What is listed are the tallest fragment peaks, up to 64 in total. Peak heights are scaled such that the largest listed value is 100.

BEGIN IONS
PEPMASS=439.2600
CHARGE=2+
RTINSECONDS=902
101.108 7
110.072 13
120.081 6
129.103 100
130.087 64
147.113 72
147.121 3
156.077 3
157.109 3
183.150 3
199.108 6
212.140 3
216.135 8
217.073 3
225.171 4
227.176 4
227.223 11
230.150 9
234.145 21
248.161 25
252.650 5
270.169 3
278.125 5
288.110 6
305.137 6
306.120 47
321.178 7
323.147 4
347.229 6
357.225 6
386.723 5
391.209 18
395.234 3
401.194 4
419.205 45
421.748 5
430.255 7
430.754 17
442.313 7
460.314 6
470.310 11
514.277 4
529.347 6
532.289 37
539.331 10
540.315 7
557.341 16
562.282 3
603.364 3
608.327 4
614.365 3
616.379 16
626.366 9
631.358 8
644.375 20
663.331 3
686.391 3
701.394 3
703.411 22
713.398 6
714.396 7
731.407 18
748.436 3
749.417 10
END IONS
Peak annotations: y1-H2O 129.10, y1 147.11, y1-NH3 130.09, a7 703.41, y2 234.15, b6 644.38, b7 731.41, a6 616.38, b5 557.34, b4 470.31, b5-H2O 539.33, b6-H2O 626.37, y2-H2O 216.14, parent-H2O++ 430.26, y3 321.18, K immonium 101.11, b5-NH3 540.32, a4 442.31, b7-H2O 713.40, a5 529.35, b3 357.23, y6 608.33, b5-H2O++ 270.17
First choice: RLSLSSSK 95%; alternatively RISISSSK 5%
The I/L forms fit the peaks equally well.
PTMs: none | Elemental formula: C36H68N12O13 | Theoretical neutral mass: 876.5029 Da | Error: +2.9 ppm | Neutral mass: 876.505 Da

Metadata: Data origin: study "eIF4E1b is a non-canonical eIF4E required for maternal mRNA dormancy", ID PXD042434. Species sampled: Danio rerio. The study asks how the germline-specific cap-binding protein eIF4E1b stores and represses maternal mRNAs in zebrafish. Interaction partners were identified by anti-GFP immunoprecipitation with mass spectrometry from oocytes and embryos expressing GFP-tagged eIF4E1b or eIF4E1c, with wild-type lysates as bead controls. TMT proteomics of embryo stages and proteomics of mutant gonads were also performed. The enzyme used for digestion was trypsin. Fragmented by HCD.